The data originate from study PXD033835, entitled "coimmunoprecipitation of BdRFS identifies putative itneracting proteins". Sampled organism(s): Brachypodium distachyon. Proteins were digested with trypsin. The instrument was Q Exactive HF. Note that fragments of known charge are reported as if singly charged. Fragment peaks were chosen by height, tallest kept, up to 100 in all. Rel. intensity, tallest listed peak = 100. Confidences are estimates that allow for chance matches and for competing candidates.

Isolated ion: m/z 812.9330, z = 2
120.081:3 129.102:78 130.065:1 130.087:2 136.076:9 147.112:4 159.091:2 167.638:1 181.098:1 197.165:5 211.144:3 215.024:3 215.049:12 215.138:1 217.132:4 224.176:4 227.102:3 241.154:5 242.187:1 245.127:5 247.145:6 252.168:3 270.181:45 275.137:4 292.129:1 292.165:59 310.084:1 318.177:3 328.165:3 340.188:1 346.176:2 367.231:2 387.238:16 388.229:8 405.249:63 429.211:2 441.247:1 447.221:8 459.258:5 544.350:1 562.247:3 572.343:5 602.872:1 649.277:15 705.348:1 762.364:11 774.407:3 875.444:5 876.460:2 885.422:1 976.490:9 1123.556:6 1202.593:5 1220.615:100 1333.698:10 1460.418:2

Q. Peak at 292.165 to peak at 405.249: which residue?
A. Gap 113.084: leucine or isoleucine (L/I), residue mass 113.084.

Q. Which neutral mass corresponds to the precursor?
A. Computed: 1623.851 Da. Method: (m/z − 1.00728) × 2.

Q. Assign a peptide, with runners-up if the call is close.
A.
- YKLPFTLLSDEGNK [near certain]

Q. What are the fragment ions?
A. y1 at 147.112, y3 at 318.177, y4 at 447.221, y5 at 562.247, y6 at 649.277, y7 at 762.364, y8 at 875.444, y9 at 976.490, y10 at 1123.556, y11 at 1220.615, y12 at 1333.698, b2 at 292.165, b3 at 405.249, y1-H2O at 129.102, y1-NH3 at 130.087, y4-H2O at 429.211, y11-H2O at 1202.593, b2-NH3 at 275.137, b3-H2O at 387.238, internal-LP at 211.144, internal-TL at 215.138, internal-PF-CO at 217.132, internal-KL at 242.187, internal-PF at 245.127, internal-PFT-H2O at 328.165, internal-PFT at 346.176, internal-LPFT at 459.258, internal-PFTLL at 572.343, Imm-F at 120.081, Imm-Y at 136.076

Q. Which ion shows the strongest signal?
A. m/z 1220.615 is due to y11, that is, the last 11 residues (PFTLLSDEGNK), charge 1+.